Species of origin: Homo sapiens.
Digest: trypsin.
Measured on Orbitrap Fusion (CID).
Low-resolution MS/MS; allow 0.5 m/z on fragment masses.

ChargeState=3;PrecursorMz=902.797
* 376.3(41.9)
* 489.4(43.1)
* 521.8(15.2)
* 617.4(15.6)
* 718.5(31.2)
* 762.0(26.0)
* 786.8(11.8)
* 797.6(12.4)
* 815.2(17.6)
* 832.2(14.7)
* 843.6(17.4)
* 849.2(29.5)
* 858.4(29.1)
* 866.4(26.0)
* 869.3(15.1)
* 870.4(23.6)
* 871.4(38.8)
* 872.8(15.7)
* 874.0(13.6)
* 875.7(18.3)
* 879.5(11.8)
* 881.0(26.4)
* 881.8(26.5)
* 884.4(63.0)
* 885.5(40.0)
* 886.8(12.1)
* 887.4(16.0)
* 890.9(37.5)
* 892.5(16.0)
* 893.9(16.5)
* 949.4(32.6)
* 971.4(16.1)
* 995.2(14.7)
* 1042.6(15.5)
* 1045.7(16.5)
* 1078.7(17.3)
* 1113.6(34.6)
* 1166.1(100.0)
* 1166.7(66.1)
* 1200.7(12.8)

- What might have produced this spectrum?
  [+229.1629]-EGGNQQQAASEK[+42.0106]ESC[+57.0215]ITQLK[+229.1629] (confidence 0.99)

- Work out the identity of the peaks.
  y1+ at 376.3 | y2+ at 489.4 | y3+ at 617.4 | y4+ at 718.5 | y11++ at 797.6 | b13++ at 815.2 | b6+ at 843.6 | b14++ at 858.4 | b7+ at 971.4 | b16++ at 995.2 | b8+ at 1042.6 | b17++ at 1045.7 | y7+ at 1078.7 | b9+ at 1113.6 | b19++ at 1166.1 | b10+ at 1200.7

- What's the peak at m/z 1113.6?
  Ion b9+ is the peak at m/z 1113.6: the first 9 residues (EGGNQQQAA), charge 1+.

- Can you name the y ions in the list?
  y1, y2, y3, y4, y7 and y11.

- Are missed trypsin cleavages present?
  No missed cleavages.

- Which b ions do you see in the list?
  b6, b7, b8, b9, b10, b13, b14, b16, b17 and b19.